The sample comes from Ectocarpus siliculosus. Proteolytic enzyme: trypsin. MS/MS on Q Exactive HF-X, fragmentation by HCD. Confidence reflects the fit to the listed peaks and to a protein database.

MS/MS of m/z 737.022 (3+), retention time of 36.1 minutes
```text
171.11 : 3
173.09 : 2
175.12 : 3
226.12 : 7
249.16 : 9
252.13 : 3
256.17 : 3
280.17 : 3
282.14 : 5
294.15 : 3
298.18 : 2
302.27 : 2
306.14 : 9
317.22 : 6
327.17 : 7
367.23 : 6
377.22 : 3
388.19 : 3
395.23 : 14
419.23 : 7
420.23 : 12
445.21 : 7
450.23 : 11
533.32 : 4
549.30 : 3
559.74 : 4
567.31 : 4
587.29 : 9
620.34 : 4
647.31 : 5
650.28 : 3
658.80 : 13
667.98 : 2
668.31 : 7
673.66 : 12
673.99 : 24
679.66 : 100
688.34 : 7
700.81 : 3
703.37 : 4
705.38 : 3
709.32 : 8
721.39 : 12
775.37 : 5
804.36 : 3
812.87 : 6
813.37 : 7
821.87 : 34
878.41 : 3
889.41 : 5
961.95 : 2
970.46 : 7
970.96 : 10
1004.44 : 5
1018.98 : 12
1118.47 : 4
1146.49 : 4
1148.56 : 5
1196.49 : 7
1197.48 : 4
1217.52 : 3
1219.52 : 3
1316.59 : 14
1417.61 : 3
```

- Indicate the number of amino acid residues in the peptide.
  Its length is 21 residues.

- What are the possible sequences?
  ATPPSLPQTPTNDNSTHSTSR
Probability correct: 99%

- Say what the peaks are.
  * 173.09 = b2
* 175.12 = y1
* 252.13 = b3-H2O
* 280.17 = PSL-H2O internal
* 282.14 = PPS internal
* 294.15 = y5^2
* 298.18 = PSL internal
* 327.17 = PQT internal
* 388.19 = y7^2
* 395.23 = PPSL internal
* 445.21 = y8^2
* 450.23 = y4
* 549.30 = b6-H2O
* 559.74 = y10^2
* 567.31 = b6
* 587.29 = y5
* 620.34 = PPSLPQ internal
* 647.31 = y18^3
* 650.28 = y12-NH3^2
* 658.80 = y12^2
* 679.66 = y19^3
* 688.34 = y6
* 709.32 = y13^2
* 775.37 = y7
* 812.87 = y15-H2O^2
* 813.37 = y15-NH3^2
* 821.87 = y15^2
* 878.41 = y16^2
* 889.41 = y8
* 961.95 = y18-NH3^2
* 970.46 = y18^2
* 970.96 = y18^2 M+1
* 1004.44 = y9
* 1018.98 = y19^2
* 1118.47 = y10
* 1316.59 = y12